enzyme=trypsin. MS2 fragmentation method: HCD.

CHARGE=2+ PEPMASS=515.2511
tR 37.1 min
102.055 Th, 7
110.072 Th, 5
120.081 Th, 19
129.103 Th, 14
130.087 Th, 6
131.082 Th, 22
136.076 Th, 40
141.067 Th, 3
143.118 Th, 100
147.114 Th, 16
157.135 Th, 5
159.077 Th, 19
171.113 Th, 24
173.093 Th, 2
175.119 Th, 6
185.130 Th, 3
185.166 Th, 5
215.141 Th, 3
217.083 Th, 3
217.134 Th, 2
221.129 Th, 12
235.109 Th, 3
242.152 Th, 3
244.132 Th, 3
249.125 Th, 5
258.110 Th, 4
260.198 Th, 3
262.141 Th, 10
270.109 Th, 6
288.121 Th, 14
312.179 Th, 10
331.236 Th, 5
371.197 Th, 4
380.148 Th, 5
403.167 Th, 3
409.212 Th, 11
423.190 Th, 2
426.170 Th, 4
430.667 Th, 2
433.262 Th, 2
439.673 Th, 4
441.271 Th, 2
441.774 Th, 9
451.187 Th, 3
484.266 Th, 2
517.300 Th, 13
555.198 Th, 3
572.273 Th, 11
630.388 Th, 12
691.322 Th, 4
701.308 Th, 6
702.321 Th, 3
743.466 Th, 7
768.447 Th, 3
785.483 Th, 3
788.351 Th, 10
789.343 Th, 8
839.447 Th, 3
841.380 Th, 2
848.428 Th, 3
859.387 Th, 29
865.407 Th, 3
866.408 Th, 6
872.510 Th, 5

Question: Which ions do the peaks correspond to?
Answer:
- y1 +K, 147.114
- y2 +D, 262.141
- y3 +F, 409.212
- y4 +Y, 572.273
- y6 +SE, 788.351
- y7 +A, 859.387
- b2 +GI, 171.113
- b3 +A, 242.152
- y1-18, 129.103
- y1-17, 130.087
- y2-18, 244.132
- y7-18, 841.380
- a2, 143.118
- int IA-28, 157.135
- int IA, 185.130
- int SE, 217.083
- int SEY, 380.148
- int YFD, 426.170
- int ASEY, 451.187
- imm. E, 102.055
- imm. F, 120.081
- imm. Y, 136.076

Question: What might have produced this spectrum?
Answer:
* GIASEYFDK, near certain
Likely also present: SAELIGEAIK [z=2] - b2 159.077, y2 260.198, b3 288.121, y3 331.236, y5 517.300, y6 630.388, y7 743.466, y8 872.510